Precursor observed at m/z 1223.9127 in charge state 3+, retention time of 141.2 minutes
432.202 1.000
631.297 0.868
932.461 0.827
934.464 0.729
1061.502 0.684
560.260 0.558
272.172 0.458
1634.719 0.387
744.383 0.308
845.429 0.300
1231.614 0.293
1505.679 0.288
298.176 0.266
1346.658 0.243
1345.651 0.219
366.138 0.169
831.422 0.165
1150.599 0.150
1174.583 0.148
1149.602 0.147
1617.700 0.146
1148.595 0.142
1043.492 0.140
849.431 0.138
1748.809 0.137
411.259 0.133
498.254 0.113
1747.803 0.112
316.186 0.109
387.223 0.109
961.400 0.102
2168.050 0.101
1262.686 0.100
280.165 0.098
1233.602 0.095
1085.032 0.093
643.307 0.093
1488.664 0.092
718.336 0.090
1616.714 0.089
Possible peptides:
1) ITTIAEYGIGSGQTWTDQIEC(cam)NGLESTLAQC(cam)PR (confidence 99%)
Modified residues: carbamidomethylation on C21 and carbamidomethylation on C31; Calculated monoisotopic mass: 3668.7087 Da; Intensity explained: 79%; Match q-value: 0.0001; Taxon: Sparus aurata; Order not shown by the fragments: I1-T3, I4-G8, I9-Q18, P32-R33
Fragment assignments:
  432.202 y(3)
  631.297 y(5)
  932.461 y(8)
  1061.502 y(9)
  560.260 y(4)
  272.172 y(2)
  1634.719 y(14)
  744.383 y(6)
  845.429 y(7)
  1231.614 y(11)
  1505.679 y(13)
  298.176 b(3)-H2O
  1346.658 y(12) isotope
  1345.651 y(12)
  831.422 b(8)-H2O
  1174.583 y(10)
  1617.700 y(14)-NH3
  1043.492 y(9)-H2O
  849.431 b(8)
  1748.809 y(15) isotope
  411.259 b(4)-H2O
  1747.803 y(15)
  316.186 b(3)
  387.223 internal TTIA
  1488.664 y(13)-NH3
  1616.714 y(14)-H2O

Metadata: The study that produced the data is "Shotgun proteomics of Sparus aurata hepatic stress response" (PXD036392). The sample material stems from Sparus aurata. Recorded for this sample: material: liver; trial: overcrowding; time: 54 days. Digestion of the proteins employed trypsin. Acquired on Q Exactive.